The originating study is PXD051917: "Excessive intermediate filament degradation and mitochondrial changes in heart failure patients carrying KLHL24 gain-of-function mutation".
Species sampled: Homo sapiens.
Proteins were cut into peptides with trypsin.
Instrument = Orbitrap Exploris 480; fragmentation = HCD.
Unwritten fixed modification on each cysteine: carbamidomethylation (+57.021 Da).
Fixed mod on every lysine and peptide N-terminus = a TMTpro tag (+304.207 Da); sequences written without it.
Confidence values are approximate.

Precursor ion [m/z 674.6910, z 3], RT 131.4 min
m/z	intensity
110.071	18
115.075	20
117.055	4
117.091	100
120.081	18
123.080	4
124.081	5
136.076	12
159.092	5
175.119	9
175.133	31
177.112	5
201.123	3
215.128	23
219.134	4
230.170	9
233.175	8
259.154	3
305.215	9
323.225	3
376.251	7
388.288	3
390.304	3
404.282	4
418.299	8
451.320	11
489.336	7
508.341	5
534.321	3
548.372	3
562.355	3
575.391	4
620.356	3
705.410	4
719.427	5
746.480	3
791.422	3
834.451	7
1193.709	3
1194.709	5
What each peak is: y2 +SL (219.13); b1 +A (376.25); b2 +I (489.34); b4 +SE (705.41); b5 +E (834.45); y2-18 (201.12); a3 (548.37); tag ion (305.22)
Call: AISEELDNALNDITSL
Assignment confidence: fairly confident
Formula: C80[13C]7H145N19[15N]2O33; Mass error: +1.1 ppm; Share of listed intensity explained: 11%; Bonds covered: 5 of 15; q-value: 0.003; Protein: Tropomyosin beta chain (TPM2, P07951); Organism: Homo sapiens; Observed mass: 2021.051 Da; Residues the ladder does not order: S3-E4, L6-T14, S15-L16